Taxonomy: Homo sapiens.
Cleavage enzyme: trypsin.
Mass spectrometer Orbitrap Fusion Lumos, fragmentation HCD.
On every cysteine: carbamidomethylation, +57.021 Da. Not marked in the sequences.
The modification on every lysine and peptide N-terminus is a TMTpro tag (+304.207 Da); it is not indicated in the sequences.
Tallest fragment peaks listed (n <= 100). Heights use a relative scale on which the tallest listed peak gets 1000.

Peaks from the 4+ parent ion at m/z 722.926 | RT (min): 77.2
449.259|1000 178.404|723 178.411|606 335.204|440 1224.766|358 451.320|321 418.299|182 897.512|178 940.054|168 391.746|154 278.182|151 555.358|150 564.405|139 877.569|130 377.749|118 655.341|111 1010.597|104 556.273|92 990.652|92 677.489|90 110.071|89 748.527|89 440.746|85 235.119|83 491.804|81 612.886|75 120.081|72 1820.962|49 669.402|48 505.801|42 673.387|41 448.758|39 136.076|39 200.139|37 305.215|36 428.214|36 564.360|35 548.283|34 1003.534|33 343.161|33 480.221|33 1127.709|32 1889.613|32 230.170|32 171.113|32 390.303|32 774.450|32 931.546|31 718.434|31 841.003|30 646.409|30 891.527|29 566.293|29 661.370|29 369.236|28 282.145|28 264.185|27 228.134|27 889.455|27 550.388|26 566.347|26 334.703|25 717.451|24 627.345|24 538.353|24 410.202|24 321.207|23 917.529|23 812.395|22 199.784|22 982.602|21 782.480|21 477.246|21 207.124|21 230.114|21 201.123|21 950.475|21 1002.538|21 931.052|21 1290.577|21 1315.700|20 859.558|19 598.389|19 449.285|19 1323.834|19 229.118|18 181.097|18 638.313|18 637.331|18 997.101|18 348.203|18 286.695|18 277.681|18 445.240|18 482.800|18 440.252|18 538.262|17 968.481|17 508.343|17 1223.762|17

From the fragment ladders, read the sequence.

Neutral mass 2887.675 Da (precursor m/z 722.926, 4+).

From a start of water plus a proton (19.018), the y ions read from the C-terminal end:
y1 451.320: +432.302 = K(+304.21)
y2 564.405: +113.085 = L/I
y3 677.489: +113.084 = L/I
y4 748.527: +71.038 = A
y5 877.569: +129.042 = E
y6 990.652: +113.083 = L/I
y7 1127.709: +137.057 = H
y8 1224.766: +97.057 = P
y9 1323.834: +99.068 = V
From the end of the y ladder to the whole peptide (MH+): 1564.85 = unidentified residues

b ladder as read from the N-terminus, with a proton (1.007) as the base:
b1 418.299: +417.292 = L/I with the terminal +304.21
b2 555.358: +137.059 = H
b3 669.402: +114.044 = N
b4 782.480: +113.078 = L/I
b5 897.512: +115.032 = D
b6 1010.597: +113.085 = L/I

Joining the ladders at b 1010.597 and y 1323.834: 555.26 = unidentified residues

Partial sequence: LHNLDL[555.26]VPHLEALLK. Each L may be isoleucine.

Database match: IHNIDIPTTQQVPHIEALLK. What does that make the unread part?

The gap of 555.26 is PTTQQ, calculated 555.265.
Total: 2887.678 Da calculated, 2887.675 Da from the precursor.

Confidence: firm, 99%
What each peak is: b5++ 449.259, b3++ 335.204, y8 1224.766, y1 451.320, b1 418.299, b5 897.512, y14++ 940.054, b4++ 391.746, b2++ 278.182, b2 555.358, y2 564.405, y5 877.569, int. PTTQQV 655.341, b6 1010.597, int. PTTQQ 556.273, y6 990.652, y3 677.489, imm H 110.071, y4 748.527, b5-NH3++ 440.746, int. PH 235.119, y8++ 612.886, b3 669.402, b6++ 505.801, int. NI-CO 200.139, intact tag 305.215, int. PTTQ 428.214, y7++ 564.360, int. PHIEA 548.283, int. NID 343.161, int. HNID 480.221, y7 1127.709, a1 390.303, y14-NH3++ 931.546, y12++ 841.003, y13++ 891.527, int. PHIEAL 661.370, int. NI 228.134, y10-H2O++ 717.451, a6 982.602, b4 782.480, int. PHIE 477.246, int. PH-CO 207.124, int. TQ 230.114, int. ID-CO 201.123, y14-H2O++ 931.052, y5-H2O 859.558, y9 1323.834, int. ID 229.118, int. PHI 348.203, b5-H2O++ 440.252